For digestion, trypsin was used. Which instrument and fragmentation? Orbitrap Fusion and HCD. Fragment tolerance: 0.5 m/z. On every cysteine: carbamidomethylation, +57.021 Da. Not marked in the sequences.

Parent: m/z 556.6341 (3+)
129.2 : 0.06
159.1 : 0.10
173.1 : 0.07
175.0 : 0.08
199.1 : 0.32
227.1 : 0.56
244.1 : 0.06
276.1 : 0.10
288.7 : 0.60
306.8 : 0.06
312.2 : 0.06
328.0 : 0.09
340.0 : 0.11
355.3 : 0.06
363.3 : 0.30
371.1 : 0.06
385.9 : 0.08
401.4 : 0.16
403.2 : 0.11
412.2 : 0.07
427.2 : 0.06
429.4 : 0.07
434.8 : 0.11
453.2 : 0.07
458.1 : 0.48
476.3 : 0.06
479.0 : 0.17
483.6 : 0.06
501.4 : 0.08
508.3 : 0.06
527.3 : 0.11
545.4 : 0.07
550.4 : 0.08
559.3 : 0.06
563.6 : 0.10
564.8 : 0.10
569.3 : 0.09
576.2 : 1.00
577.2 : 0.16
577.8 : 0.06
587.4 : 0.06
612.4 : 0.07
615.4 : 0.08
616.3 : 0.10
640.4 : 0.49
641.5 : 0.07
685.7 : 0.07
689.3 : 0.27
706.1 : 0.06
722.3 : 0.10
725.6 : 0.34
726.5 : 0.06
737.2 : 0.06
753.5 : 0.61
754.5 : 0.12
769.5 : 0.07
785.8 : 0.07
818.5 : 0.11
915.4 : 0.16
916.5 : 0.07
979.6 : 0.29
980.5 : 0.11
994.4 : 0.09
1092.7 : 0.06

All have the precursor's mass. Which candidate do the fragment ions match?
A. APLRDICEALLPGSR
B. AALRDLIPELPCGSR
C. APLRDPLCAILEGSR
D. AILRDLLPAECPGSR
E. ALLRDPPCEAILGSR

B, sequence AALRDLIPELPCGSR.

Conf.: very high, 99%
Peak identities: 175.0 y1, 576.2 y5, 288.7 y5^2, 689.3 y6, 818.5 y7, 915.4 y8, 458.1 y8^2, 412.2 b4, 527.3 b5, 640.4 b6, 753.5 b7, 979.6 b9, 1092.7 b10, 244.1 y2-H2O, 559.3 y5-NH3, 612.4 a6, 577.2 y5 13C, 641.5 b6 13C, 754.5 b7 13C, 916.5 y8 13C, 980.5 b9 13C